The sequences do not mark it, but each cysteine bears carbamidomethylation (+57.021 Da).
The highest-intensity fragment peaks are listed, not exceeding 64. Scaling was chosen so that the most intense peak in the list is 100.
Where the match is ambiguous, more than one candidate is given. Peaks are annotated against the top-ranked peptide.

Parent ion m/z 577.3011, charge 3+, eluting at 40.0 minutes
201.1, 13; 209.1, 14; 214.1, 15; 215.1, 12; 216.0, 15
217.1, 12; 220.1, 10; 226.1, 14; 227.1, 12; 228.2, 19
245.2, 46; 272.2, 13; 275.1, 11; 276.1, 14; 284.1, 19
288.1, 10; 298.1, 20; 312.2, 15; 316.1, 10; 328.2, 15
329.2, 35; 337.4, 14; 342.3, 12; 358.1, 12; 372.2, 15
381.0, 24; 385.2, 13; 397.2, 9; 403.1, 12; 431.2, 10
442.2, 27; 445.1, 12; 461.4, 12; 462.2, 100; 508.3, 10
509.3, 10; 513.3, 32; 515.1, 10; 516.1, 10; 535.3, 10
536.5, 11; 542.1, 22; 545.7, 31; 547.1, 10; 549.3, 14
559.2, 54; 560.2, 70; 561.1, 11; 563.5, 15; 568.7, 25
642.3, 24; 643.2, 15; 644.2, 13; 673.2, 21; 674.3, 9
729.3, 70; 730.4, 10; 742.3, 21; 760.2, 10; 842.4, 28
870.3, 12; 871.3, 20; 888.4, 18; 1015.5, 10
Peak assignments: 209.1 -> b2 | 272.2 -> y2 | 312.2 -> y3-17 | 329.2 -> y3 | 337.4 -> b6^2+ | 372.2 -> b3 | 431.2 -> a4 | 442.2 -> y4 | 445.1 -> b8^2+ | 513.3 -> y5 | 560.2 -> b5 | 561.1 -> b5 M+1 | 642.3 -> y6 | 673.2 -> b6 | 674.3 -> b6 M+1 | 729.3 -> y7 | 730.4 -> y7 M+1 | 742.3 -> b7-18 | 760.2 -> b7 | 842.4 -> y8 | 888.4 -> b8
Candidate: HAYSTISQLSEAIGPR (very strong, 99%)
Mods: none | Theoretical neutral mass: 1728.8795 Da | Error: +1.1 ppm | Backbone bonds with an ion: 12 of 15 | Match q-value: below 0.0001 | Source protein: Aminopeptidase YwaD (ywaD, P25152) | Taxon: Bacillus subtilis | Measured neutral mass: 1728.881 Da | Order not shown by the fragments: H1-A2, S4-T5, P15-R16

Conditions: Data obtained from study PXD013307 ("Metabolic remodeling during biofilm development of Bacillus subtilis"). This sample is of Bacillus subtilis subsp. subtilis NCIB 3610 = ATCC 6051 = DSM 10 origin. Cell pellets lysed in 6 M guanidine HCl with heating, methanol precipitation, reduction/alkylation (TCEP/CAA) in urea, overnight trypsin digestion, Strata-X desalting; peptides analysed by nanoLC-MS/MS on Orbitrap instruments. Digest: trypsin. Fragmentation: HCD. Fragment m/z values are accurate only to about 0.5.